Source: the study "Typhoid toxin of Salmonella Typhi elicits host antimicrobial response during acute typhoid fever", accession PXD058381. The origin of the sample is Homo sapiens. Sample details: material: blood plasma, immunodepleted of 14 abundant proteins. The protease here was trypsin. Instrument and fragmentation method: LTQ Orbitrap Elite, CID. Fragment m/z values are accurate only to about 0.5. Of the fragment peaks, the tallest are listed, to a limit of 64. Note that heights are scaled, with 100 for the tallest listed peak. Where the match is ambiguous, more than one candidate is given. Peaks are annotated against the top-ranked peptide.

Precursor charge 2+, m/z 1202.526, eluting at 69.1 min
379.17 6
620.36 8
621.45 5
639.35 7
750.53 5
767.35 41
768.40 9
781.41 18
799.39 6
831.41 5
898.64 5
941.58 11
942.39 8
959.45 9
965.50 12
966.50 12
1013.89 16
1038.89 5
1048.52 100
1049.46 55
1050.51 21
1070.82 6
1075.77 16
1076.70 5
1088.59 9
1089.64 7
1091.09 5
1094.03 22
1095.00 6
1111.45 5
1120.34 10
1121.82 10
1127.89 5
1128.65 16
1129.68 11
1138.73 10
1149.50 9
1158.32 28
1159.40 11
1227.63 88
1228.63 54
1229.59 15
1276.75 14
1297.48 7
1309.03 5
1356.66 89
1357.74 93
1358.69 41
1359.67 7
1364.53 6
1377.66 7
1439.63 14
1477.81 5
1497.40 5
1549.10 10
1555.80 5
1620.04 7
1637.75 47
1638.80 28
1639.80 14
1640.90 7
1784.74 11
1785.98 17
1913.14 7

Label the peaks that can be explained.
1048.52,y9
1357.74,b11 iso1
1356.66,b11
1227.63,b10
1049.46,y9 iso1
1228.63,b10 iso1
1637.75,y14
767.35,b6
1158.32,b19²⁺
1638.80,y14 iso1
1128.65,b9
1439.63,y12
1276.75,y11
965.50,b8
1784.74,y15
1129.68,b9 iso1
768.40,b6 iso1
620.36,b5
379.17,y3
750.53,b6-NH3
1111.45,b9-NH3

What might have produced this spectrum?
HQPQEFPTYVEPTNDEIC(+57.02)EA
Confidence in the match: near certain
Close rivals: none close

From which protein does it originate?
Vitamin D-binding protein (GC, P02774), residues 128 to 147 (shared; other genes: 1).

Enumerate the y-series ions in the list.
y3, y9, y11, y12, y14 and y15.

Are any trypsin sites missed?
Zero missed sites.